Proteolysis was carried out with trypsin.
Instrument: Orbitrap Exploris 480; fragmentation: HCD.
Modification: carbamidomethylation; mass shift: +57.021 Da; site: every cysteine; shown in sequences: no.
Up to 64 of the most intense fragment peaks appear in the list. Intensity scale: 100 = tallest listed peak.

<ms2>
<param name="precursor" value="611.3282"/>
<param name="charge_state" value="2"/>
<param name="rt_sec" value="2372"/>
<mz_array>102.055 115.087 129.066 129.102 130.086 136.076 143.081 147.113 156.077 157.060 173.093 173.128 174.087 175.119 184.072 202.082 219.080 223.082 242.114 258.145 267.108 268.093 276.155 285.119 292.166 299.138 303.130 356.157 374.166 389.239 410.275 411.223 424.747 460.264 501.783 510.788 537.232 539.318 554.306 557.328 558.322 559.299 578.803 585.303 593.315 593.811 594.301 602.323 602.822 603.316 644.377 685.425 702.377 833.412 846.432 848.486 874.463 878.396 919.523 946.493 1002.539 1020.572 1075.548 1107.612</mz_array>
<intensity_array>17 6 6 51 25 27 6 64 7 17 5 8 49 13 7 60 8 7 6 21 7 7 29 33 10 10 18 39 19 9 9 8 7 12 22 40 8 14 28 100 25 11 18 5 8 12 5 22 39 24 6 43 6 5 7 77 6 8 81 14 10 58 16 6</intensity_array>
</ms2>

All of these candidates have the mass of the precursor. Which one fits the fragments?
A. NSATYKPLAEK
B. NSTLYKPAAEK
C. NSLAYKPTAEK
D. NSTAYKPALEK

Candidate D, NSTAYKPALEK. Matches (b and y ions) = 15 for A, 13 for B, 9 for C and 20 for D.

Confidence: 0.99
Fragment assignments: 102.06 = imm(E), 129.10 = y1-H2O, 130.09 = y1-NH3, 136.08 = imm(Y), 147.11 = y1, 173.09 = int. TA, 174.09 = a2, 184.07 = b2-H2O, 202.08 = b2, 258.15 = y2-H2O, 276.16 = y2, 285.12 = b3-H2O, 292.17 = int. YK, 303.13 = b3, 356.16 = b4-H2O, 374.17 = b4, 389.24 = y3, 410.28 = int. KPAL, 411.22 = int. PALE, 424.75 = y7++, 460.26 = y8++, 501.78 = y9-H2O++, 510.79 = y9++, 537.23 = b5, 539.32 = y5-H2O, 554.31 = y10++, 557.33 = y5, 602.32 = precursor-H2O++, 685.43 = y6, 833.41 = b8, 848.49 = y7, 919.52 = y8, 946.49 = b9, 1020.57 = y9, 1075.55 = b10, 1107.61 = y10